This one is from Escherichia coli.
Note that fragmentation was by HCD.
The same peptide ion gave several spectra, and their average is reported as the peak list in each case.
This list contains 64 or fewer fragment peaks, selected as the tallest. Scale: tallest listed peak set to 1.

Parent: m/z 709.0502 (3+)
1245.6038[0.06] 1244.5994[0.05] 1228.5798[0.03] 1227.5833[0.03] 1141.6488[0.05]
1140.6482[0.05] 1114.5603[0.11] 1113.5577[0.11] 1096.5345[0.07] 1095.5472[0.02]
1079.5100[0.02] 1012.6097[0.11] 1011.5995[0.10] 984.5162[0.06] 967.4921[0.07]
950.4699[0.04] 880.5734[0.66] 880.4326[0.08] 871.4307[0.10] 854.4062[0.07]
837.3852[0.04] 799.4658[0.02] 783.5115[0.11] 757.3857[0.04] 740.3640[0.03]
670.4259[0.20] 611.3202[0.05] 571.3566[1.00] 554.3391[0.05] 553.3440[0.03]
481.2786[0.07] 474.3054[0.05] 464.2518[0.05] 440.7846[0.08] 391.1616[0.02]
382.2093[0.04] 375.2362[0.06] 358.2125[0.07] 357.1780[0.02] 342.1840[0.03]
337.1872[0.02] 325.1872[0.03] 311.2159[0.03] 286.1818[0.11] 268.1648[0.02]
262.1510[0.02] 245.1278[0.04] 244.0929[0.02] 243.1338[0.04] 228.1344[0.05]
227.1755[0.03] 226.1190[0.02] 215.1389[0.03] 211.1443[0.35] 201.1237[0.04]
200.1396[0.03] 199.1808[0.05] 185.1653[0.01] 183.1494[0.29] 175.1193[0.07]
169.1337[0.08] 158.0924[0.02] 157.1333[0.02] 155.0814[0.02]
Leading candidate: GPLNVFEN(+0.98)IEMPLVPVLSR
Assignment confidence: almost certain
Modifications: deamidation on N8
Formula: C97H157N23O28S
Calculated monoisotopic mass: 2124.1289 Da
Taxon: Escherichia coli
Residues the ladder does not order: G1-P2, F6-E7, N8-I9
Ions assigned: 175.1193 = y1 +R; 262.1510 = y2 +S; 375.2362 = y3 +L; 474.3054 = y4 +V; 571.3566 = y5 +P; 286.1818 = y5^2; 670.4259 = y6 +V; 783.5115 = y7 +L; 880.5734 = y8 +P; 440.7846 = y8^2; 1011.5995 = y9 +M; 1140.6482 = y10 +E; 155.0814 = b2 +GP; 268.1648 = b3 +L; 382.2093 = b4 +N; 481.2786 = b5 +V; 757.3857 = b7 +FE; 158.0924 = y1-NH3; 245.1278 = y2-NH3; 358.2125 = y3-NH3; 553.3440 = y5-H2O; 464.2518 = b5-NH3; 611.3202 = b6-NH3; 740.3640 = b7-NH3; 854.4062 = b8-H2O; 967.4921 = b9-H2O; 1096.5345 = b10-H2O; 1227.5833 = b11-H2O; 183.1494 = int PL-CO; 200.1396 = int LN-CO; 201.1237 = int LS; 211.1443 = int PL; 215.1389 = int IE-CO; 228.1344 = int LN; 243.1338 = int IE; 325.1872 = int PLN; 342.1840 = int MPL; 1012.6097 = y9 iso1; 1141.6488 = y10 iso1; 1228.5798 = b11-H2O iso1